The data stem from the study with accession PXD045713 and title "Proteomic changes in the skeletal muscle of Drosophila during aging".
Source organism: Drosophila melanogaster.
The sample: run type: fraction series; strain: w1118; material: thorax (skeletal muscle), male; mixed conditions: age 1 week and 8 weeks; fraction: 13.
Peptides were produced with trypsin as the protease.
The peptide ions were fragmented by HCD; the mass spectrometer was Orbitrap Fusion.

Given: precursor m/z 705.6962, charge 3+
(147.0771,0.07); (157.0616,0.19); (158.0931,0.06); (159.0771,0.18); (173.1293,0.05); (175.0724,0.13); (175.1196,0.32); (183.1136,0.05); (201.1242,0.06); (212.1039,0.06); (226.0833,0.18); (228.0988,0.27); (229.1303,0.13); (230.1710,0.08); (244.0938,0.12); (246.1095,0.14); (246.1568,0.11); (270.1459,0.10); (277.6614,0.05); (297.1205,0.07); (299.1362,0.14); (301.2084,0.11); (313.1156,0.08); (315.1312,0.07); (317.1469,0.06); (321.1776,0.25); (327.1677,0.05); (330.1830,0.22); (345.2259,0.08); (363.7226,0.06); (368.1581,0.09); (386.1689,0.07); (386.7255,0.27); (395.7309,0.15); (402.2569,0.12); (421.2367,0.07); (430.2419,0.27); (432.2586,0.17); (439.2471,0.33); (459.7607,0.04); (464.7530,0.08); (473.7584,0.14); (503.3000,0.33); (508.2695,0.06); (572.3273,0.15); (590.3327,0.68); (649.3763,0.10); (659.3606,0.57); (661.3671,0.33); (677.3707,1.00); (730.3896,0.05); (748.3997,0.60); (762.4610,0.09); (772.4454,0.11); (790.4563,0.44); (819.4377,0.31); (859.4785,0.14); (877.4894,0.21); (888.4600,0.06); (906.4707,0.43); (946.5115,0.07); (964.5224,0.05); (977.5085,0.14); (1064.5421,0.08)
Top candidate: (+229.16)-ATTSSLSSSSASASASASVAR 99%
Mods: a TMT 6/10/11-plex tag on the N-terminus
Mass error: +0.6 ppm
Intensity explained: 73%
Source protein: PDZ and LIM domain protein Zasp (Zasp52, A1ZA47)
Taxon: Drosophila melanogaster
Measured neutral mass: 2114.067 Da
Residues whose order the peaks leave open: A15-A17
Assigned peaks:
(147.0771,0.07) <int. SS-CO>; (157.0616,0.19) <int. SS-H2O>; (158.0931,0.06) <y1-NH3>; (159.0771,0.18) <int. SA>; (173.1293,0.05) <int. SL-CO>; (175.0724,0.13) <int. SS>; (175.1196,0.32) <y1>; (183.1136,0.05) <int. SL-H2O>; (201.1242,0.06) <int. SL>; (212.1039,0.06) <n/a>; (226.0833,0.18) <n/a>; (228.0988,0.27) <int. SSA-H2O>; (229.1303,0.13) <y2-NH3>; (230.1710,0.08) <intact tag>; (244.0938,0.12) <n/a>; (246.1095,0.14) <int. SSA>; (246.1568,0.11) <y2>; (270.1459,0.10) <n/a>; (277.6614,0.05) <n/a>; (297.1205,0.07) <n/a>; (299.1362,0.14) <n/a>; (301.2084,0.11) <b1>; (313.1156,0.08) <n/a>; (315.1312,0.07) <n/a>; (317.1469,0.06) <int. SASA>; (321.1776,0.25) <n/a>; (327.1677,0.05) <n/a>; (330.1830,0.22) <n/a>; (345.2259,0.08) <y3>; (363.7226,0.06) <n/a>; (368.1581,0.09) <n/a>; (386.1689,0.07) <n/a>; (386.7255,0.27) <n/a>; (395.7309,0.15) <n/a>; (402.2569,0.12) <b2>; (421.2367,0.07) <n/a>; (430.2419,0.27) <n/a>; (432.2586,0.17) <y4>; (439.2471,0.33) <n/a>; (459.7607,0.04) <n/a>; (464.7530,0.08) <n/a>; (473.7584,0.14) <n/a>; (503.3000,0.33) <b3>; (508.2695,0.06) <n/a>; (572.3273,0.15) <b4-H2O>; (590.3327,0.68) <b4>; (649.3763,0.10) <a5>; (659.3606,0.57) <b5-H2O>; (661.3671,0.33) <y7>; (677.3707,1.00) <b5>; (730.3896,0.05) <y8-H2O>; (748.3997,0.60) <y8>; (762.4610,0.09) <a6>; (772.4454,0.11) <b6-H2O>; (790.4563,0.44) <b6>; (819.4377,0.31) <y9>; (859.4785,0.14) <b7-H2O>; (877.4894,0.21) <b7>; (888.4600,0.06) <y10-H2O>; (906.4707,0.43) <y10>; (946.5115,0.07) <b8-H2O>; (964.5224,0.05) <b8>; (977.5085,0.14) <y11>; (1064.5421,0.08) <y12>